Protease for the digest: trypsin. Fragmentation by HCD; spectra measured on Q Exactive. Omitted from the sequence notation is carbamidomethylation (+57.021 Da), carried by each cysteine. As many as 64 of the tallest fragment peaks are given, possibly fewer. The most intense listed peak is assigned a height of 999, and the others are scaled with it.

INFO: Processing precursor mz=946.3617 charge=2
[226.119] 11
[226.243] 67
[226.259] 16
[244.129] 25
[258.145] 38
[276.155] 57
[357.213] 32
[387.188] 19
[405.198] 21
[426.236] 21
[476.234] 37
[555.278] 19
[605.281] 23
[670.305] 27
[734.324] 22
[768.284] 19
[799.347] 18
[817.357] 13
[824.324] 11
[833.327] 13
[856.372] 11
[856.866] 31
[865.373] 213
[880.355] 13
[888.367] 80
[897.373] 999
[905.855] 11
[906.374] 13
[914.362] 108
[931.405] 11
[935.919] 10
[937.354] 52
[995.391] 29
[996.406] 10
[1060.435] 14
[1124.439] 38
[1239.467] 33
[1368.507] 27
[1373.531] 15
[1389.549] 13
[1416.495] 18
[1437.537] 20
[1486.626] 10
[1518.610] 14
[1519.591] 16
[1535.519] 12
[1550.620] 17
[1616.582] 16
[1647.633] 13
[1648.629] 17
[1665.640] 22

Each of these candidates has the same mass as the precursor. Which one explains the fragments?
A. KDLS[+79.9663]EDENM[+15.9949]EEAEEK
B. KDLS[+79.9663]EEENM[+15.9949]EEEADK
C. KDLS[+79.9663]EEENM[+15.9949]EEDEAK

A.

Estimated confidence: confident
Fragment ions: [(226.119, "b2-H2O"), (244.129, "b2"), (258.145, "y2-H2O"), (276.155, "y2"), (357.213, "b3"), (387.188, "y3-H2O"), (405.198, "y3"), (426.236, "b4-H3PO4"), (476.234, "y4"), (555.278, "b5-H3PO4"), (605.281, "y5"), (670.305, "b6-H3PO4"), (734.324, "y6"), (768.284, "b6"), (799.347, "b7-H3PO4"), (817.357, "y7-CH4SO"), (824.324, "b14-H3PO4++"), (833.327, "y14-H3PO4++"), (897.373, "p-H3PO4++"), (914.362, "p-CH4SO++"), (931.405, "y8-CH4SO"), (937.354, "p-H2O++"), (995.391, "y8"), (1060.435, "b9-H3PO4"), (1124.439, "y9"), (1239.467, "y10"), (1368.507, "y11"), (1389.549, "b12-H3PO4"), (1416.495, "b11"), (1437.537, "y12-H3PO4"), (1518.610, "b13-H3PO4"), (1535.519, "y12"), (1550.620, "y13-H3PO4"), (1616.582, "b13"), (1647.633, "b14-H3PO4"), (1648.629, "b14-H3PO4 13C"), (1665.640, "y14-H3PO4")]